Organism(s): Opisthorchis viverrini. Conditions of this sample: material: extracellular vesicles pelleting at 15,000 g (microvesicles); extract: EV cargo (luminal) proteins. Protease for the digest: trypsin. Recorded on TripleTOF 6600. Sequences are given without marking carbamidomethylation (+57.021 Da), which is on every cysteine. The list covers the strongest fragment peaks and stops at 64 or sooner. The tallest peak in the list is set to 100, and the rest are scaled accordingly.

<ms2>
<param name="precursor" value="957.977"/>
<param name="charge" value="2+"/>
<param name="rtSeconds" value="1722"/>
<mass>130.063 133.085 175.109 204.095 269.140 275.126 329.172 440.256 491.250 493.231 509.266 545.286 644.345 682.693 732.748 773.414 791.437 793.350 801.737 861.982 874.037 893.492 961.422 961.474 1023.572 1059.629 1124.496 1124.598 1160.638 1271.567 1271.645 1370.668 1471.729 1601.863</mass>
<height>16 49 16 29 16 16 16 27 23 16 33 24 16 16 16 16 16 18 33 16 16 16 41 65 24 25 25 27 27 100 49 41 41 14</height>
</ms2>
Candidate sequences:
1. SVLGSTVFYPSDAVSTER, 90%
Chemical formula: C84H131N21O30
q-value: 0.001
Observed mass: 1913.939 Da
Residues whose order the peaks leave open: S1-S5, P10-R18
Peak assignments:
545.286: b6+
644.345: y6-H2O+
773.414: b8-H2O+
791.437: b8+
961.474: y9+
1271.567: y11+
1370.668: y12+
1471.729: y13+